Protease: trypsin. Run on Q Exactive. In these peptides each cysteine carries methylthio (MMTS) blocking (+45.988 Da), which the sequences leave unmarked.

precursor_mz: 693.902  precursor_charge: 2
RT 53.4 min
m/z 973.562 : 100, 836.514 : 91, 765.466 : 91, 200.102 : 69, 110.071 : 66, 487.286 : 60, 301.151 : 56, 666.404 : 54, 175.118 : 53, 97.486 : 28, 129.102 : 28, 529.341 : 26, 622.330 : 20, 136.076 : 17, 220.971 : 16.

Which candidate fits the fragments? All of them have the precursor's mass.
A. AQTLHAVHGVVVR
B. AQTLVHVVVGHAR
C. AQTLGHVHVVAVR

A. Matching the b and y ions to the spectrum gives 10 for A, 5 for B and 5 for C.

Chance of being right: 99%
Peak identities: y9 = 973.56; y8 = 836.51; y7 = 765.47; b2 = 200.10; immonium H = 110.07; y9++ = 487.29; b3 = 301.15; y6 = 666.40; y1 = 175.12; y5 = 529.34; b6 = 622.33